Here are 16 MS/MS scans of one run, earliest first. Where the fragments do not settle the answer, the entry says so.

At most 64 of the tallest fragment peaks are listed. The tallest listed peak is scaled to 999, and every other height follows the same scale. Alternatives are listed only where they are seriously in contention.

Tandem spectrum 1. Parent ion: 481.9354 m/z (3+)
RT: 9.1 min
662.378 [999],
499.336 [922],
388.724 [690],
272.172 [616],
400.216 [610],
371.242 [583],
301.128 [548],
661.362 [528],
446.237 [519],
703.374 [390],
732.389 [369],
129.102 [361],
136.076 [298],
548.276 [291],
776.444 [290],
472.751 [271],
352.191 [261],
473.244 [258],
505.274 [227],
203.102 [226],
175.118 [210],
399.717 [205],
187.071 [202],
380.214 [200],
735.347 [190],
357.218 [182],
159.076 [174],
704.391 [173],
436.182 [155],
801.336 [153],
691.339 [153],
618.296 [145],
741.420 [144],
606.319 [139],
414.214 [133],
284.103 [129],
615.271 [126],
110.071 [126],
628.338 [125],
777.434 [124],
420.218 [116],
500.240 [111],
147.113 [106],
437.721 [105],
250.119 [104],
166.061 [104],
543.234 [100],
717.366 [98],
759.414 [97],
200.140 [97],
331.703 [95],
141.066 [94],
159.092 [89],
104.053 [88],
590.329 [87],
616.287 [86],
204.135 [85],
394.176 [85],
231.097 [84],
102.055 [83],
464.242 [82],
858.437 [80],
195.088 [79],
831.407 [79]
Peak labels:
175.118: y1 +R
505.274: y5
606.319: y6 +T
703.374: y7 +P
352.191: y7 2+
473.244: y9 2+ +EI
628.338: b6
741.420: b7 +I
400.216: y8-NH3 2+
464.242: y9-H2O 2+
272.172: a3
371.242: internal KNK
102.055: immonium E
Proposed peptide: GKNKAEIPTSGSVR
Est. probability: 0.85
Alternative assignments: none of these (prob. 0.15)
Modified residues: none
Elemental formula: C60H106N20O21
Monoisotopic mass: 1442.7841 Da
Share of listed intensity explained: 25%
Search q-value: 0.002
Protein match: RNA helicase (Celly_0324, F0RHQ0)
Probable second peptide in the scan: YHIQTSGR, 2+, precursor 481.25. Ions: b2 301.128, b3 414.214, y4 420.218, y5 548.276, y6 661.362

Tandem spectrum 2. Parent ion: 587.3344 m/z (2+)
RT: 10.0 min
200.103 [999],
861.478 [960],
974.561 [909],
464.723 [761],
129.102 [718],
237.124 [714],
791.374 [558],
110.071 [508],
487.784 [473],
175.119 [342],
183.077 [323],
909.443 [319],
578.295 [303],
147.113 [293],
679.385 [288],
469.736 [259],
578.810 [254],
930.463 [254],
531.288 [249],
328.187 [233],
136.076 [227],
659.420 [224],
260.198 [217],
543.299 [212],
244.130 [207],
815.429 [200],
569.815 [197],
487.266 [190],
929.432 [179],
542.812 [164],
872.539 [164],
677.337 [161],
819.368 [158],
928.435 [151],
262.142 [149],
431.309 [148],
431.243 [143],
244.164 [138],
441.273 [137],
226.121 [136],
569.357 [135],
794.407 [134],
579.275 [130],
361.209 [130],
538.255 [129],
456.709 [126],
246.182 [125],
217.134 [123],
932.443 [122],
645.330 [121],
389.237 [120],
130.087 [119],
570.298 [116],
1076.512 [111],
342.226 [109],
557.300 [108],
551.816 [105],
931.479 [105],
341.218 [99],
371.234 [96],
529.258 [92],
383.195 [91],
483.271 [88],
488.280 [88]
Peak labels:
175.119: y1 +R
431.309: y3 +KK
659.420: y5 +LD
861.478: y7 +SD
431.243: y7 2+
974.561: y8 +I
487.784: y8 2+
551.816: y9 2+ +Q
200.103: b2 +AQ
542.812: y9-H2O 2+
543.299: y9-NH3 2+
183.077: b2-NH3
383.195: b4-NH3
Proposed peptide: AQISDLDKKR
Est. probability: 0.90
Alternative assignments: none
Modified residues: none
Elemental formula: C49H88N16O17
Monoisotopic mass: 1172.6513 Da
Share of listed intensity explained: 32%
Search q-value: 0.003
Protein match: DUF4136 domain-containing protein (Celly_0689, F0RBQ7)

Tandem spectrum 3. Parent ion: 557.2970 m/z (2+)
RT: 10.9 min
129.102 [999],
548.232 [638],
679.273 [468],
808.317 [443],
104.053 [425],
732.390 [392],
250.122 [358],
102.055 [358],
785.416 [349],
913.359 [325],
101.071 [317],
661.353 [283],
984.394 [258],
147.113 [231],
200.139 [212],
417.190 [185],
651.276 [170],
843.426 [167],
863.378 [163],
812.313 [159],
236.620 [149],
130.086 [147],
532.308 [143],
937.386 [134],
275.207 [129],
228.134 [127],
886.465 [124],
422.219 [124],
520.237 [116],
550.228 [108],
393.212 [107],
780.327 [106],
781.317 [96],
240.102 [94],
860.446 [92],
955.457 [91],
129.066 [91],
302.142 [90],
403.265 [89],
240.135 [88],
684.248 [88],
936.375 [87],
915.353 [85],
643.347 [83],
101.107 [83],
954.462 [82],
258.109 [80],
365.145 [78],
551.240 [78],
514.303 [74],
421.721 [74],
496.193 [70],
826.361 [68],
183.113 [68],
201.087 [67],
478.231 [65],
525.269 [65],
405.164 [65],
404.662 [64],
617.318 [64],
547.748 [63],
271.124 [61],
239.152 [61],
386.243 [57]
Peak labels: no ion series assigned
Proposed peptide: unknown
A peptide near this m/z would explain some peaks: MREMMEQAEEQKK, 3+, precursor 556.59. Ions: y1 147.113, y2 275.207, y3 403.265, b3 417.190, y4 532.308, b4 548.232, y5 661.353, b5 679.273, y6 732.390, b6 808.317, y7 860.446, b7 936.375

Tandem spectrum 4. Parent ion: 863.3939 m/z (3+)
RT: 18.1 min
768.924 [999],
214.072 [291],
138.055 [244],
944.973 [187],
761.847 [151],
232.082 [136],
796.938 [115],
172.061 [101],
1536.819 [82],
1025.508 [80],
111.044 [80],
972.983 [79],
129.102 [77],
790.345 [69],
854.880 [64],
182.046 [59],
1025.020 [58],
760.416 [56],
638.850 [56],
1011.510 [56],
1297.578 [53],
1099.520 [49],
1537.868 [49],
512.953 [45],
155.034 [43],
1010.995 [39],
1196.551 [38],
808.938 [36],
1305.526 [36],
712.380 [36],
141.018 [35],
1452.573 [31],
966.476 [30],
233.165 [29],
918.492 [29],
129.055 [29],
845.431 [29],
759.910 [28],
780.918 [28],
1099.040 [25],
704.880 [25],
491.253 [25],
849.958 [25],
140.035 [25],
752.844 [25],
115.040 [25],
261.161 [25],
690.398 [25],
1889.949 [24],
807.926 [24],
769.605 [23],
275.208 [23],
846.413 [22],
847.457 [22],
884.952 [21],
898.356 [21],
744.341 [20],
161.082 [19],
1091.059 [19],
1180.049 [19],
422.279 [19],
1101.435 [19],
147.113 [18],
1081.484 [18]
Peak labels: no ion series assigned
Proposed peptide: no confident match

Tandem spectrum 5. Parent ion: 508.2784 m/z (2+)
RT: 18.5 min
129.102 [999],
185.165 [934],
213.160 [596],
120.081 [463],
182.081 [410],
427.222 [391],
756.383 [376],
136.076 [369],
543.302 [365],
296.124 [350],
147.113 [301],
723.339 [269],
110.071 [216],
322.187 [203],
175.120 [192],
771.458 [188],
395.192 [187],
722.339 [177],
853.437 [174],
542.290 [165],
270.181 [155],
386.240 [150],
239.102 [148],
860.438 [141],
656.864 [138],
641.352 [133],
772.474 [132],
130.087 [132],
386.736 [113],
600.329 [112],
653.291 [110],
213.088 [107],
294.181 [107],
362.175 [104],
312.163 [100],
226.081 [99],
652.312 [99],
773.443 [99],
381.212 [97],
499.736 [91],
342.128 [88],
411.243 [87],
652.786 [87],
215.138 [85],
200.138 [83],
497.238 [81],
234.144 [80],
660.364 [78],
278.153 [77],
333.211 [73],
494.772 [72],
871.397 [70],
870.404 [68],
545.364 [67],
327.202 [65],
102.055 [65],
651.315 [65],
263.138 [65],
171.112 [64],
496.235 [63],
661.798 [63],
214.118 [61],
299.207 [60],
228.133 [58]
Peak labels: no ion series assigned
Proposed peptide: no peptide assigned

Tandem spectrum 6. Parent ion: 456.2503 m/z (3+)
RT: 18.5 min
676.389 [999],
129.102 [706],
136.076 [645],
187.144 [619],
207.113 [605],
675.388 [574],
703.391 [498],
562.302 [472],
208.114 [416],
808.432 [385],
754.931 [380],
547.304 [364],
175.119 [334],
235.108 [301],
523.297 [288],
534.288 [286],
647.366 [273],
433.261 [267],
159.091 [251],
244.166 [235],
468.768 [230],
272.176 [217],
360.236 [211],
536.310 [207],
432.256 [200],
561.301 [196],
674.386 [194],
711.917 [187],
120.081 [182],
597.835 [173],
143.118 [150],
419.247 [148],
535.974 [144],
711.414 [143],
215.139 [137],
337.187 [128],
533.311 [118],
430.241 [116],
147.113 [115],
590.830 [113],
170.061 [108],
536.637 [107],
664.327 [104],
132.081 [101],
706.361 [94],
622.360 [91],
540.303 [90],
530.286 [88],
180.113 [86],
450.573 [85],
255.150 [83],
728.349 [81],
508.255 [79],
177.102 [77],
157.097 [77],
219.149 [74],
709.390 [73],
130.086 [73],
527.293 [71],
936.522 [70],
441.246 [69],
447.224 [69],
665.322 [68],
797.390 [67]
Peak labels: no ion series assigned
Proposed peptide: none found

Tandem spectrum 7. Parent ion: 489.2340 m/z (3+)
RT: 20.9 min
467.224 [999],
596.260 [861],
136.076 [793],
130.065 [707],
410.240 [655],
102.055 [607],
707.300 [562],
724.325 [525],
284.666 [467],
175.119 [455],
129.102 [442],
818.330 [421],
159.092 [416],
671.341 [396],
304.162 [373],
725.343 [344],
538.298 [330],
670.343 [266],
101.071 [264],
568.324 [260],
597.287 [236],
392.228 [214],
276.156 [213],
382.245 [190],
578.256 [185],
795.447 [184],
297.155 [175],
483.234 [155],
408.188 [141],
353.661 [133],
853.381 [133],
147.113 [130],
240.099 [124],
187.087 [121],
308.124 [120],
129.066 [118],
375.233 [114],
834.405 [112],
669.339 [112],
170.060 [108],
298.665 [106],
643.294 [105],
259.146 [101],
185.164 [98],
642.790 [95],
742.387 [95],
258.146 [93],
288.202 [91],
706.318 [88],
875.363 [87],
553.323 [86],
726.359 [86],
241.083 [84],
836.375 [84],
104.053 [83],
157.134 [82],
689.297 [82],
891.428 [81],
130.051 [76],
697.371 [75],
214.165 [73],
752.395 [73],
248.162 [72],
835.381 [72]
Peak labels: no ion series assigned
Proposed peptide: no peptide assigned

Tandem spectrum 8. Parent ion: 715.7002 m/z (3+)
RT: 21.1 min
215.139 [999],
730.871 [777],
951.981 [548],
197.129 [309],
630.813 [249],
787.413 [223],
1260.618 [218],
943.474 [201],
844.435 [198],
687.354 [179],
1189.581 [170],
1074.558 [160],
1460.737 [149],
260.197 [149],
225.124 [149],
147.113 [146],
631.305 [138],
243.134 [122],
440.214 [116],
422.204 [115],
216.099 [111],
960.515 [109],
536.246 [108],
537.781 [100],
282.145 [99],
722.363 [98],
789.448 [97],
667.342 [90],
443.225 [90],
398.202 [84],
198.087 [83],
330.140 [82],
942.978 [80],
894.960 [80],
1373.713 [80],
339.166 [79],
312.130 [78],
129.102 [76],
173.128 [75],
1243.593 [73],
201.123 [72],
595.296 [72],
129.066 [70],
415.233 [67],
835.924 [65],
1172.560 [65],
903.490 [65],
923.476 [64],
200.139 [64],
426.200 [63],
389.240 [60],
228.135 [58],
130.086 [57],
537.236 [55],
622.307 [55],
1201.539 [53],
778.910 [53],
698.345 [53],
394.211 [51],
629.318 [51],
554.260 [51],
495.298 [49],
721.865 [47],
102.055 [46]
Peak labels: no ion series assigned
Proposed peptide: not identified

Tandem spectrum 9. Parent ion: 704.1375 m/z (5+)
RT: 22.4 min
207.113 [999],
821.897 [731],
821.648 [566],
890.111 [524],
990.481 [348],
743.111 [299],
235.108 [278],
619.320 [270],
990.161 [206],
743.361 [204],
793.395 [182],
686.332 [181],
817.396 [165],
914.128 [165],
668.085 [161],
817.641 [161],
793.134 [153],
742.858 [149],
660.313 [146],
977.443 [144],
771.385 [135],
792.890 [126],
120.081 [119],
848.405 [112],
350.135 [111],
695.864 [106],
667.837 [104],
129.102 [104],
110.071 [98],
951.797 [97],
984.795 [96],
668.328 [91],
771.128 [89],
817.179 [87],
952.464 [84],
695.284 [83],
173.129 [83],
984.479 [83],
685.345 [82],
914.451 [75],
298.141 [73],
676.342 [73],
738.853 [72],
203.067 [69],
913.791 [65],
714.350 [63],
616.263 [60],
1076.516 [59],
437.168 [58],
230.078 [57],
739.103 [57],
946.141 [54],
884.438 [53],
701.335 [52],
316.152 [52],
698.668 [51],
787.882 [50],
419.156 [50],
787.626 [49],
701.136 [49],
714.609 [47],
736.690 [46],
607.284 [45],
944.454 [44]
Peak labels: no ion series assigned
Proposed peptide: unknown

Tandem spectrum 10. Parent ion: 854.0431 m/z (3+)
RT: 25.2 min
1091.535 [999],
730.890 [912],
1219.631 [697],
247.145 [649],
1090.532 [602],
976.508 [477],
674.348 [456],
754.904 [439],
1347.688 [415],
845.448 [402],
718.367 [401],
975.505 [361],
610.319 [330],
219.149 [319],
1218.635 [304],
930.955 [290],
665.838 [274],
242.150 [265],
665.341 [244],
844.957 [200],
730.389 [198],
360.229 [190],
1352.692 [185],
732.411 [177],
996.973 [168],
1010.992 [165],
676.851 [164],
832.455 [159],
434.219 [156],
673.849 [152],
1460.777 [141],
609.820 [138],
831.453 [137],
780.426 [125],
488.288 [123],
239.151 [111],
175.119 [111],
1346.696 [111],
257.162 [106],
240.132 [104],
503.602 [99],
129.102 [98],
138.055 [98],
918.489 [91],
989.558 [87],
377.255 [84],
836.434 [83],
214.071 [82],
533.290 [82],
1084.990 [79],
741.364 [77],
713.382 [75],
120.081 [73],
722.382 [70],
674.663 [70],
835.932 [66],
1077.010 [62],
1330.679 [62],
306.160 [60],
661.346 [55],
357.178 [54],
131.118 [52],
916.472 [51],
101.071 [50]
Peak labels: no ion series assigned
Proposed peptide: no peptide assigned
A peptide near this m/z would explain some peaks: FVIQKDGSIGQVQMR, 2+, precursor 853.46. Ions: y1 175.119, b2 247.145, y2 306.160, b3 360.229, y3 434.219, b4 488.288, y4 533.290, y5 661.346, y6 718.367, y7 831.453, y9 975.505, y10 1090.532

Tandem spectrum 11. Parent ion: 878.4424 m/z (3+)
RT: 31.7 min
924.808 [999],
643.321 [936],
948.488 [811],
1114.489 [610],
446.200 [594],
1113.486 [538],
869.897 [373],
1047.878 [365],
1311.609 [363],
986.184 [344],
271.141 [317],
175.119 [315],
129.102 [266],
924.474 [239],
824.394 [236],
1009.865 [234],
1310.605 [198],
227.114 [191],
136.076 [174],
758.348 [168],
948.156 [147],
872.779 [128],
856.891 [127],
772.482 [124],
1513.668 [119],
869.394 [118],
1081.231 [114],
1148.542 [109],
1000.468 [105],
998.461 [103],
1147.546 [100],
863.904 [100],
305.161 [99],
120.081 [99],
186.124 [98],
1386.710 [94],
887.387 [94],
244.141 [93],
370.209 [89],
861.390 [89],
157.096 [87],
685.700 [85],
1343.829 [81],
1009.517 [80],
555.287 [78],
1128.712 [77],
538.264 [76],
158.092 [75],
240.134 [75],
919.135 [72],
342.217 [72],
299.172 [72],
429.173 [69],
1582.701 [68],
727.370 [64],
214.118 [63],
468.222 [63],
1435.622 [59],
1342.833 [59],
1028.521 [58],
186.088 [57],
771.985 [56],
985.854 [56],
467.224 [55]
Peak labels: no ion series assigned
Proposed peptide: unassigned
A peptide near this m/z would explain some peaks: SRSDYFLEDGTYFR, 2+, precursor 878.40. Ions: y1 175.119, b2 244.141, b4 446.200, y5 643.321, y6 758.348, y7 887.387, b8 998.461, y8 1000.468, b9 1113.486, y9 1147.546, y10 1310.605

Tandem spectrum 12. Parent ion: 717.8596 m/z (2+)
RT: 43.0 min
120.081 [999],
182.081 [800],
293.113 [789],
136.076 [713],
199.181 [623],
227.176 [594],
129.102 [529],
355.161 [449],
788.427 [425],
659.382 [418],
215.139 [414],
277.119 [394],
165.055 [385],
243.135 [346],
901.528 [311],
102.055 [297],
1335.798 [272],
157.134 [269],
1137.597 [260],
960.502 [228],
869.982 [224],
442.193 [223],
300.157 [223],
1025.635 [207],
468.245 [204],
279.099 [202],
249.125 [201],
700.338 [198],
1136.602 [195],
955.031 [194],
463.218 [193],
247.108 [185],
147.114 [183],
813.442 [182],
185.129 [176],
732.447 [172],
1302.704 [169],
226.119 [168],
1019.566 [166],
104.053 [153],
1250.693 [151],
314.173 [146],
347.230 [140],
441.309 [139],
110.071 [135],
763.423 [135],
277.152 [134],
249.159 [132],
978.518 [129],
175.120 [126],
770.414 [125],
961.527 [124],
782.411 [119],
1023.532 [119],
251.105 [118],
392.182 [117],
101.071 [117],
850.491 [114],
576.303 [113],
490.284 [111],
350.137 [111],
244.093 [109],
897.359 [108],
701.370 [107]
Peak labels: no ion series assigned
Proposed peptide: unidentified
A peptide near this m/z would explain some peaks: IADYLIKPVNPNQILLSLK, 3+, precursor 718.10. Ions: y1 147.114, b2 185.129, b3 300.157, y3 347.230, b4 463.218, b5 576.303, y9 1025.635, y12 1335.798

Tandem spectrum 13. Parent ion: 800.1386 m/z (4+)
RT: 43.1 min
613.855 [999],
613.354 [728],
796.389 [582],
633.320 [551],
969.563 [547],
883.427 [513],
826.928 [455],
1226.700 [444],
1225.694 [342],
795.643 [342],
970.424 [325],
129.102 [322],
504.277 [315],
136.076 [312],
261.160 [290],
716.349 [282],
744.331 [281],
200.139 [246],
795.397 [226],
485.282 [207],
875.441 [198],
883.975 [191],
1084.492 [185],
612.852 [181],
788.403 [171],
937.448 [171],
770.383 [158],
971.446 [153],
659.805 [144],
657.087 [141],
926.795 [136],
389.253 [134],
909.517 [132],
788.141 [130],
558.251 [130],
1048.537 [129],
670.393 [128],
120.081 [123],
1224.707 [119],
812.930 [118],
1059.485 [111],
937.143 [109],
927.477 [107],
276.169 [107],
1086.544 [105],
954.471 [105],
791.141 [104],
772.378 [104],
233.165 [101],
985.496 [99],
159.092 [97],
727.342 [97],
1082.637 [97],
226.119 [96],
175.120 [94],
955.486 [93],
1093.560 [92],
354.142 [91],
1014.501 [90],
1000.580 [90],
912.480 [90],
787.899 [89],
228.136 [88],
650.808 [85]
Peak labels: no ion series assigned
Proposed peptide: no confident match

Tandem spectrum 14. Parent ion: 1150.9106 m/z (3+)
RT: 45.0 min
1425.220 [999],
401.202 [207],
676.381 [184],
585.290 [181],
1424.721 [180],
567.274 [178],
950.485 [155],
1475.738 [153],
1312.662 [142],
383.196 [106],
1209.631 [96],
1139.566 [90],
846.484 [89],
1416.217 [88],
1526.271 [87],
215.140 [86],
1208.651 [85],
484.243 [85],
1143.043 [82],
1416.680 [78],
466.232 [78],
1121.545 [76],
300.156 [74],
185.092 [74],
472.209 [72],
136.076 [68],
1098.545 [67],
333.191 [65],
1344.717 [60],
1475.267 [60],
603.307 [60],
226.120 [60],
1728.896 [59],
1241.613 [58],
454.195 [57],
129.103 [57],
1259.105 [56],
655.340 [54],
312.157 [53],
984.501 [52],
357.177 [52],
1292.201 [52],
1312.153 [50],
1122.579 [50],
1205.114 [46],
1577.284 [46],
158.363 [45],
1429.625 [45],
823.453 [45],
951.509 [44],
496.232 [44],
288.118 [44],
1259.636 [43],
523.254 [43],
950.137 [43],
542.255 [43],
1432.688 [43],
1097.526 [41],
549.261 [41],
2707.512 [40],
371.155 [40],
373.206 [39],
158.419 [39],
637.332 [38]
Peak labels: no ion series assigned
Proposed peptide: no reliable match

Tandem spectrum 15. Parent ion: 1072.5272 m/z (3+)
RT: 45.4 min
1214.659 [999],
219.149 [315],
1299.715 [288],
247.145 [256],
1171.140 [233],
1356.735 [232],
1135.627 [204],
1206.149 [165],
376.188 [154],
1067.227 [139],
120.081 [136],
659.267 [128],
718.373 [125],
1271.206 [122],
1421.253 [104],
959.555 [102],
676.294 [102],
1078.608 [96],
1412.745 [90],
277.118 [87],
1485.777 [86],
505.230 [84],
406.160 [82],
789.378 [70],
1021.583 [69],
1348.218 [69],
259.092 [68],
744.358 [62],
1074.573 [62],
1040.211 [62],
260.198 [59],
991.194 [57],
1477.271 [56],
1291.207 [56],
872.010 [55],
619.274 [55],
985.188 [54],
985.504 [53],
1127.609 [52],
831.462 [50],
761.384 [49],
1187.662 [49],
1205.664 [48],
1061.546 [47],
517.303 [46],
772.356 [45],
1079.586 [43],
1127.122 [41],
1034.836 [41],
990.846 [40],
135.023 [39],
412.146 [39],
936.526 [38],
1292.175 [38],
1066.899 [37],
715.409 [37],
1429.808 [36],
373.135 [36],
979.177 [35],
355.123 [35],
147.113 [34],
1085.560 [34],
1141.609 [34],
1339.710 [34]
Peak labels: no ion series assigned
Proposed peptide: not identified

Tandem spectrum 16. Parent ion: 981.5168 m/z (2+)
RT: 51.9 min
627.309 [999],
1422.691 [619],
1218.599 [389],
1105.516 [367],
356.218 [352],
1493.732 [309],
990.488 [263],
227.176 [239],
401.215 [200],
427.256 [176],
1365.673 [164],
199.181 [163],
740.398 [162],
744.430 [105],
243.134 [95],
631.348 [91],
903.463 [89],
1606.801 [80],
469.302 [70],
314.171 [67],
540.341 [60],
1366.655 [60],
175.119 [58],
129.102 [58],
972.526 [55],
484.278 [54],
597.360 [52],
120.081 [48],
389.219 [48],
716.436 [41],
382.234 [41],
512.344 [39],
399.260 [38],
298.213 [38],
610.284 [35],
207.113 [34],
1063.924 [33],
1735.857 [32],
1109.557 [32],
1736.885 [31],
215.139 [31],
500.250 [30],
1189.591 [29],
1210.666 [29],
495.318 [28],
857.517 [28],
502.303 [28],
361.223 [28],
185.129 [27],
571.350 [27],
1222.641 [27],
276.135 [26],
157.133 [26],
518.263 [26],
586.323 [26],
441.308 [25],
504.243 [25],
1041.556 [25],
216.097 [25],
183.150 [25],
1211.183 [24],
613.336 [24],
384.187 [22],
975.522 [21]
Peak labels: no ion series assigned
Proposed peptide: unidentified

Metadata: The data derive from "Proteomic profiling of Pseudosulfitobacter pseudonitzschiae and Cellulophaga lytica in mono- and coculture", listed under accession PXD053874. Species listed for the study: Cellulophaga lytica and Pseudosulfitobacter pseudonitzschiae. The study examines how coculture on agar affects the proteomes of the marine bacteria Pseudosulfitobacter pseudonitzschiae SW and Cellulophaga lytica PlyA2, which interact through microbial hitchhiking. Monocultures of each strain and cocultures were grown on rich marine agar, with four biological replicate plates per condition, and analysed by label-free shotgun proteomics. Experimental condition: material: cells from agar colonies; medium: RMAR agar (1.2% agar). The digestion used trypsin. MS/MS on Orbitrap Exploris 480, fragmentation by HCD.